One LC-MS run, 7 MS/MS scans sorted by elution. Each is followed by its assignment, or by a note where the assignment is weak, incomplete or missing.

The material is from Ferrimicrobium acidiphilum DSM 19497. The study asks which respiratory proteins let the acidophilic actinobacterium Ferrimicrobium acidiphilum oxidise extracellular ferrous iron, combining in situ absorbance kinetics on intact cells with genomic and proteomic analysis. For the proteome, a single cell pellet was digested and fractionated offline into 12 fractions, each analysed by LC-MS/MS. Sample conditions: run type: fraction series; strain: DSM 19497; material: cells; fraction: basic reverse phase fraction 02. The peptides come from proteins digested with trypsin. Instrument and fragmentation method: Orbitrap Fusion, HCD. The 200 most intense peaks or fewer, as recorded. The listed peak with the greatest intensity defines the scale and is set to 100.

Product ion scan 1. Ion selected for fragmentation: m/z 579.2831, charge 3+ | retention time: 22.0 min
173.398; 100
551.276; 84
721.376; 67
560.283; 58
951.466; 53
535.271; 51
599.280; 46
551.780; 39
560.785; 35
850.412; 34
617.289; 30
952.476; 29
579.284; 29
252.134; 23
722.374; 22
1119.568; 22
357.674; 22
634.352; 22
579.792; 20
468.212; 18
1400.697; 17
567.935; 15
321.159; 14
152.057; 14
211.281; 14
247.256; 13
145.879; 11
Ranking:
#1 QTTSAGAPATESVTASEK (0.90)
Elemental formula: C70H118N20O31; Theoretical neutral mass: 1734.8272 Da
Ions assigned:
* 535.271 = y5
* 634.352 = y6
* 721.376 = y7
* 850.412 = y8
* 951.466 = y9
* 1119.568 = y11
* 560.283 = y11 2+
* 617.289 = b7
* 551.276 = y11-H2O 2+
* 599.280 = b7-H2O
* 579.284 = p 3+
* 551.780 = y11-H2O 2+ iso1
* 560.785 = y11 2+ iso1
* 722.374 = y7 iso1
* 952.476 = y9 iso1

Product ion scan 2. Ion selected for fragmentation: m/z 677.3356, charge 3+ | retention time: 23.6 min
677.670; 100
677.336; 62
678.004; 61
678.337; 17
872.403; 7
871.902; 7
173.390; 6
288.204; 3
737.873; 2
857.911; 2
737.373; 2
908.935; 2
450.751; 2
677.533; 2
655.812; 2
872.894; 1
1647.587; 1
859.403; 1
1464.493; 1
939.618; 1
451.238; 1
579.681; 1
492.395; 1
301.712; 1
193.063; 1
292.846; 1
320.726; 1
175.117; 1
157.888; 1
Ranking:
#1 GRVEDGNTVSDRTPEEIR (0.90)
Elemental formula: C81H136N28O33; Theoretical neutral mass: 2028.9825 Da
Ions assigned:
* 175.117 = y1
* 288.204 = y2
* 450.751 = y7 2+
* 737.373 = y13 2+
* 859.403 = y15 2+
* 908.935 = y16 2+
* 871.902 = b16 2+
* 677.336 = p 3+
* 677.670 = p 3+ iso1
* 678.004 = p 3+ iso2
* 678.337 = p 3+ iso3
* 737.873 = y13 2+ iso1
* 872.403 = b16 2+ iso1

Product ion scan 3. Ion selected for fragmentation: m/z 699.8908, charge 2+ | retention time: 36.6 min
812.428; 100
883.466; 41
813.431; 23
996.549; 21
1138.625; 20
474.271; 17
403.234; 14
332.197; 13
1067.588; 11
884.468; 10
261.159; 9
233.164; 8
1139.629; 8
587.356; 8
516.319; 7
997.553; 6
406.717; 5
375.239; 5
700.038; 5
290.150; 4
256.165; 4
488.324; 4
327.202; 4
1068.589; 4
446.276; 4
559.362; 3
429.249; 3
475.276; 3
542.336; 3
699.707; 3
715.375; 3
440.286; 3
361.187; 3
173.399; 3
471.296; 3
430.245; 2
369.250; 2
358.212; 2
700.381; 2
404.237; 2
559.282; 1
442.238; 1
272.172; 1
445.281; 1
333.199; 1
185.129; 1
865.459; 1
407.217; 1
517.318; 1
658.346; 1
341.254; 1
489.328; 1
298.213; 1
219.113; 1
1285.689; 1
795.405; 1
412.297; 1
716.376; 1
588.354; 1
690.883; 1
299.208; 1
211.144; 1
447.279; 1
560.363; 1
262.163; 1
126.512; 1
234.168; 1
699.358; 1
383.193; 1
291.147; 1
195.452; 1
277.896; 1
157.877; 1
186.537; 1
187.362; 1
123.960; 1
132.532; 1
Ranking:
#1 IFAALAPGVESAPR (0.99)
Elemental formula: C64H103N17O18; Theoretical neutral mass: 1397.7667 Da
Ions assigned:
* 272.172 = y2
* 430.245 = y4
* 559.282 = y5
* 715.375 = y7
* 812.428 = y8
* 406.717 = y8 2+
* 883.466 = y9
* 442.238 = y9 2+
* 996.549 = y10
* 1067.588 = y11
* 1138.625 = y12
* 1285.689 = y13
* 261.159 = b2
* 332.197 = b3
* 403.234 = b4
* 516.319 = b5
* 587.356 = b6
* 795.405 = y8-NH3
* 865.459 = y9-H2O
* 233.164 = a2
* 375.239 = a4
* 488.324 = a5
* 559.362 = a6
* 690.883 = p-H2O 2+
* 185.129 = int. AL
* 219.113 = int. FA
* 256.165 = int. AAL
* 290.150 = int. FAA
* 327.202 = int. AALA
* 383.193 = int. PGVE
* 234.168 = a2 iso1
* 262.163 = b2 iso1
* 333.199 = b3 iso1
* 404.237 = b4 iso1
* 407.217 = y8 2+ iso1
* 489.328 = a5 iso1
* 517.318 = b5 iso1
* 560.363 = a6 iso1
* 588.354 = b6 iso1
* 716.376 = y7 iso1
* 813.431 = y8 iso1
* 884.468 = y9 iso1
* 997.553 = y10 iso1
* 1068.589 = y11 iso1
* 1139.629 = y12 iso1

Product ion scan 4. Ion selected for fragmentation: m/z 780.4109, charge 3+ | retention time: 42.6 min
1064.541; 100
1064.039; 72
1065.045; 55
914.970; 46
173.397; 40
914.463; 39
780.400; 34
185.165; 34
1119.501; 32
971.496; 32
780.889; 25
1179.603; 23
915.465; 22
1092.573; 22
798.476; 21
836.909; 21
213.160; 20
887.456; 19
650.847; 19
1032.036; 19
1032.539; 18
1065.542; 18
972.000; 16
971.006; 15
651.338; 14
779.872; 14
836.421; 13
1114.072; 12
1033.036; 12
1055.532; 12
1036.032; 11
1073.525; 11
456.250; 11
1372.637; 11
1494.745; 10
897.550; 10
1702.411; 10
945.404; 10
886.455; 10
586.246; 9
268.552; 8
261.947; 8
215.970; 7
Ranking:
#1 LVGELGVLSVADIKETYETM(ox)R (0.90)
Elemental formula: C102H171N25O35S; Theoretical neutral mass: 2338.2090 Da
Ions assigned:
* 945.404 = y7
* 1372.637 = y11
* 836.421 = y14 2+
* 914.463 = y16 2+
* 971.006 = y17 2+
* 1064.039 = y19 2+
* 213.160 = b2
* 1494.745 = y13-CH4SO
* 1032.036 = y19-CH4SO 2+
* 1055.532 = y19-NH3 2+
* 185.165 = a2
* 914.970 = y16 2+ iso1
* 915.465 = y16 2+ iso2
* 1032.539 = y19-CH4SO 2+ iso1
* 1033.036 = y19-CH4SO 2+ iso2
* 1064.541 = y19 2+ iso1
* 1065.045 = y19 2+ iso2
* 1065.542 = y19 2+ iso3

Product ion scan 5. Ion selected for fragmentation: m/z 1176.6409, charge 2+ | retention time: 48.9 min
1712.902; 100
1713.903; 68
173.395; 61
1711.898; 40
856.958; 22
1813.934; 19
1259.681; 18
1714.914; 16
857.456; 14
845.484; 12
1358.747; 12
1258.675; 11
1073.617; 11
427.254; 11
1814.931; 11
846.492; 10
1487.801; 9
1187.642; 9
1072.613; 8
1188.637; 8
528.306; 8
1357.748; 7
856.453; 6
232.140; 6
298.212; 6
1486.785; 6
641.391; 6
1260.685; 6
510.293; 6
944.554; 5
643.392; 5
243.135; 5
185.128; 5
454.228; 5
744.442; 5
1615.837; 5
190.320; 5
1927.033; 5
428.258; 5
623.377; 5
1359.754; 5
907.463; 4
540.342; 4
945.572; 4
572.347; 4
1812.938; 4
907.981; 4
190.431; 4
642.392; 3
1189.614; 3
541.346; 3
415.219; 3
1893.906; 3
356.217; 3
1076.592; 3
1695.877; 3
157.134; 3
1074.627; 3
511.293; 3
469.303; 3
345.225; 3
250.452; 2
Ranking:
#1 ALLELTPQEVADQVTTANLLGR (0.99)
Elemental formula: C102H174N28O35; Theoretical neutral mass: 2351.2696 Da
Ions assigned:
* 232.140 = y2
* 345.225 = y3
* 572.347 = y5
* 643.392 = y6
* 744.442 = y7
* 845.484 = y8
* 944.554 = y9
* 1072.613 = y10
* 1187.642 = y11
* 1258.675 = y12
* 1357.748 = y13
* 1486.785 = y14
* 1711.898 = y16
* 856.453 = y16 2+
* 1812.938 = y17
* 185.128 = b2
* 298.212 = b3
* 427.254 = b4
* 540.342 = b5
* 641.391 = b6
* 623.377 = b6-H2O
* 1076.592 = b10-H2O
* 157.134 = a2
* 356.217 = int. LLE
* 454.228 = int. PQEV
* 469.303 = int. LLEL
* 428.258 = b4 iso1
* 541.346 = b5 iso1
* 642.392 = b6 iso1
* 846.492 = y8 iso1
* 1188.637 = y11 iso1
* 1259.681 = y12 iso1
* 1260.685 = y12 iso2
* 1487.801 = y14 iso1

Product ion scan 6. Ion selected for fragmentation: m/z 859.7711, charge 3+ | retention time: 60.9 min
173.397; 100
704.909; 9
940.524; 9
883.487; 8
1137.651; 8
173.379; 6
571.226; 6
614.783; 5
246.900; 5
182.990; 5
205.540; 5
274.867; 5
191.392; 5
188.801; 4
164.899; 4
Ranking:
#1 (pyro)-QMVNDQLDELASLVDTAGALVVHR (0.60)
Ions assigned:
* 1137.651 = y11
* 704.909 = y14 2+
* 883.487 = y17 2+
* 571.226 = b5

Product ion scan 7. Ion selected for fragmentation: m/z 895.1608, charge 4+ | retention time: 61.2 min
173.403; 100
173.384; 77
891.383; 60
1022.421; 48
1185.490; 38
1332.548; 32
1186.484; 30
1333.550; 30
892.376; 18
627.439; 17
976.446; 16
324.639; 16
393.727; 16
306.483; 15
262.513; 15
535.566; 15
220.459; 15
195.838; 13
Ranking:
#1 ASFNAADEGLAGIQQLAGDATMLFYMSDEAQEGR (0.60)
Ions assigned:
* 891.383 = y8
* 1022.421 = y9
* 1185.490 = y10
* 1332.548 = y11
* 976.446 = b10
* 1186.484 = y10 iso1
* 1333.550 = y11 iso1